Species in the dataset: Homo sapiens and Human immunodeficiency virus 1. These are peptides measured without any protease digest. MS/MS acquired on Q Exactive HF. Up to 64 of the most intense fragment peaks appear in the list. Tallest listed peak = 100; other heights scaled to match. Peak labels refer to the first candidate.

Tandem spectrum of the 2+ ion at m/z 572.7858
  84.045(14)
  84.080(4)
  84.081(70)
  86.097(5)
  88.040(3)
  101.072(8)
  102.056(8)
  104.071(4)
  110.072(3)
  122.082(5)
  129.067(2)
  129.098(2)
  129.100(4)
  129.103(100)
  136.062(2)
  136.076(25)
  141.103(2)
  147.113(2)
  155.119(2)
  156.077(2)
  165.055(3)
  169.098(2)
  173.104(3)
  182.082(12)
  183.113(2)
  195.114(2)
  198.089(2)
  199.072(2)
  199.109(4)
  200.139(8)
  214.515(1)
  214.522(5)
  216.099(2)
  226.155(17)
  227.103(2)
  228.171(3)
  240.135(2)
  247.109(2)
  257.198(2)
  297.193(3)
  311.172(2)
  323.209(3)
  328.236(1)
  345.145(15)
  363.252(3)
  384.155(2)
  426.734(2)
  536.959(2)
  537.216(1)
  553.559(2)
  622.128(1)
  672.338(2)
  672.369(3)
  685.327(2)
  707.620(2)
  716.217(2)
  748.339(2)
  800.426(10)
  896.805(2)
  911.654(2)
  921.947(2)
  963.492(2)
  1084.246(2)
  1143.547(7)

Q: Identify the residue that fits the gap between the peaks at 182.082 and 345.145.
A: gap=163.063; residue=tyrosine (Y); residue mass=163.063

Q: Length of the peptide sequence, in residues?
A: Peptide length = 9 residues.

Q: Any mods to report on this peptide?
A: No, none to report.

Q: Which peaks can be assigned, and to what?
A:
| m/z | ion |
|---|---|
| 182.082 | y1+ |
| 345.145 | y2+ |
| 200.139 | b2+ |
| 328.236 | b3+ |
| 672.369 | b6+ |
| 800.426 | b7+ |
| 963.492 | b8+ |
| 183.113 | b2-NH3+ |
| 84.045 | Imm-E-H2O |
| 84.081 | Imm-K-NH3 |
| 101.072 | Imm-Q |
| 102.056 | Imm-E |
| 136.076 | Imm-Y |

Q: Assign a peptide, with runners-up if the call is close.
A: KAKESQQYY (99%)

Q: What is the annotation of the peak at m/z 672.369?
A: The peak at m/z 672.369 belongs to b6+, i.e. the first 6 residues (KAKESQ), charge 1+.

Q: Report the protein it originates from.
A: Inactive tyrosine-protein kinase PEAK1 (PEAK1, Q9H792, Homo sapiens), residues 1364 to 1372.

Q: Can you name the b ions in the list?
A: b2, b3, b6, b7 and b8.

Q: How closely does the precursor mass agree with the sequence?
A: Calculated m/z: 572.7853; error: +0.9 ppm.